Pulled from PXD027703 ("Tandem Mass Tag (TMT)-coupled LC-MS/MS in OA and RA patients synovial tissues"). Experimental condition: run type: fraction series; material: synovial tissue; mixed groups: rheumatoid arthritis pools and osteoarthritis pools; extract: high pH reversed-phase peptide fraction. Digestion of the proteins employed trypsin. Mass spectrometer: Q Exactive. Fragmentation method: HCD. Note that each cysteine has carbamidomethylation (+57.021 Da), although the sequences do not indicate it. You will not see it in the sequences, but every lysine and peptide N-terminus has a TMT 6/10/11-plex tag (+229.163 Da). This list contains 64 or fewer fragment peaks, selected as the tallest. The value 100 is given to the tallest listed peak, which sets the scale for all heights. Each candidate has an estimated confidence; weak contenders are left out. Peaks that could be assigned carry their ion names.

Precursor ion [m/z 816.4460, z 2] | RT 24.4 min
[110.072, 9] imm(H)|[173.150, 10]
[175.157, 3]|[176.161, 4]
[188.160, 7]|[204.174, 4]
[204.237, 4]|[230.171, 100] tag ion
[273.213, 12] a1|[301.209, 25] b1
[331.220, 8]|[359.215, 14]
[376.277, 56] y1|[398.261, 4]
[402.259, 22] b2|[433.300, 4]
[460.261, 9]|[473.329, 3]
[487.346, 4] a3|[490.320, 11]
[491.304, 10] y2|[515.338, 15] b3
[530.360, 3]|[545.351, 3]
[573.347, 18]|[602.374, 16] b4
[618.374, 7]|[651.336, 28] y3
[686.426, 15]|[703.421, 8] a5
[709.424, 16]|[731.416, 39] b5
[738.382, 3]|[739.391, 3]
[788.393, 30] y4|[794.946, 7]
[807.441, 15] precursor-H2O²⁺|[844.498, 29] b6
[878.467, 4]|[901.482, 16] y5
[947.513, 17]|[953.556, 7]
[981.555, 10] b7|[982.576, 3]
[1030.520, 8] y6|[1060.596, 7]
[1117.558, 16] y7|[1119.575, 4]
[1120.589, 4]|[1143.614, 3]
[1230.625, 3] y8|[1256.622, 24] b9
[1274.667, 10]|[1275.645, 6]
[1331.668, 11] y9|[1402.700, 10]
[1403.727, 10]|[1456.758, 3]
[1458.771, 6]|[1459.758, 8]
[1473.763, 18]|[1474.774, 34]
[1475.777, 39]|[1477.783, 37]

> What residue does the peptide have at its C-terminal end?
K = lysine.

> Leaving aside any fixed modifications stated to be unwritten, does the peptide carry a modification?
No, none to report.

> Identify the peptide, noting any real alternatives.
{"ATLSELHCDK": 0.99}

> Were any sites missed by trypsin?
None present.

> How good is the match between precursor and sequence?
Computed m/z 816.4450, giving +1.2 ppm error.